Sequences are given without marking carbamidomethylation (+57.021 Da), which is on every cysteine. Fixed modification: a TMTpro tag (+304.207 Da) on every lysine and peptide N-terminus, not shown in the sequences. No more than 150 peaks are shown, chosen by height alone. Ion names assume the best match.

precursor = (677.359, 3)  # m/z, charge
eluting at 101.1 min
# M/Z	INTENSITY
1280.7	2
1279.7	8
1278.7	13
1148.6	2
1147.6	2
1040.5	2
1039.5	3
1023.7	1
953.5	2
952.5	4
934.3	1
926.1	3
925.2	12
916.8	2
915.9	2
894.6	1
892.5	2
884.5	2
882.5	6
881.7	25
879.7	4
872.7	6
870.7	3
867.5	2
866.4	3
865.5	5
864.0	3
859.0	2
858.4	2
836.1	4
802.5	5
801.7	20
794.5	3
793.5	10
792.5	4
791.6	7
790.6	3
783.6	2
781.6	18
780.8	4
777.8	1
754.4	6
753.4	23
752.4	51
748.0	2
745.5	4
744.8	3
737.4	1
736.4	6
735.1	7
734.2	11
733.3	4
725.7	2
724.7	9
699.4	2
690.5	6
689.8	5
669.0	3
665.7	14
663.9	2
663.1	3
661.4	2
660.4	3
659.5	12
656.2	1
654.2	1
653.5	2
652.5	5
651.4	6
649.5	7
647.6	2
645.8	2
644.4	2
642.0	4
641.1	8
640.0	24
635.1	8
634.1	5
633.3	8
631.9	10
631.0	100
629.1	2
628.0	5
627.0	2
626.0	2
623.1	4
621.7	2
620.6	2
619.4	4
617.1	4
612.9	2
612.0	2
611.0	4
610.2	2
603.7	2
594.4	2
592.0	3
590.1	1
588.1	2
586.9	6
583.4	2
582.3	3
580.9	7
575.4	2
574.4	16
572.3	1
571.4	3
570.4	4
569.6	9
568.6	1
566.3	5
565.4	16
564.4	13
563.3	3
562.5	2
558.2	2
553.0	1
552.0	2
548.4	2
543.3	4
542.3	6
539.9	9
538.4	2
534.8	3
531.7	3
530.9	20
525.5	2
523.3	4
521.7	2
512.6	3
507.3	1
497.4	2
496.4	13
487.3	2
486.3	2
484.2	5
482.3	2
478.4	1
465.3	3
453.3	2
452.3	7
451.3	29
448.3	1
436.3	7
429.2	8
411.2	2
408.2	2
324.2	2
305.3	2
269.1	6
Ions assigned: 269.1 y2 | 429.2 y3 | 496.4 b7(2+) | 530.9 b8-H2O(2+) | 539.9 b8(2+) | 542.3 y4 | 574.4 b9-H2O(2+) | 631.0 b10-H2O(2+) | 640.0 b10(2+) | 651.4 a3 | 752.4 y6 | 753.4 y6 iso1 | 793.5 b5 | 794.5 b5 iso1 | 801.7 b13(2+) | 865.5 y7 | 866.4 y7 iso1 | 881.7 b14(2+) | 925.2 b15(2+) | 952.5 y8 | 953.5 y8 iso1 | 1039.5 y9 | 1040.5 y9 iso1 | 1278.7 b10 | 1279.7 b10 iso1
Candidate sequences:
1. FNIGGPTSSIPILCSY [90%]
PTMs: only the fixed ones
Molecular formula: C86[13C]7H145N19[15N]2O27S
Monoisotopic mass: 2029.0515 Da
Matched intensity: 44%
Cleavages seen: 9 of 15
Protein match: Retinol-binding protein 3 (RBP3, P10745)
Residues: 1083-1098
Organism: Homo sapiens
Specificity: one end was not made by the enzyme

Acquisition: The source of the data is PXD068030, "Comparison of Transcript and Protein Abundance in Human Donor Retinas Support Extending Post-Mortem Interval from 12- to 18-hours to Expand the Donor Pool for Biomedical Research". The specimen is from Homo sapiens. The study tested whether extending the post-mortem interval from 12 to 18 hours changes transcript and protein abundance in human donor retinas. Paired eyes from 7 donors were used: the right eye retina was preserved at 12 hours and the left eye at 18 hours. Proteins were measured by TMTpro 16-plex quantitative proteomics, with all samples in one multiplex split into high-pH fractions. The sample: material: retina (macular punch inferior to fovea); mixed in multiplex: post-mortem interval 12 h and 18 h, 7 donors; fraction: high pH fraction 32% acetonitrile. Cleavage enzyme: trypsin. Measured on Orbitrap Eclipse (CID). The fragment scans are low resolution (about ±0.5 m/z).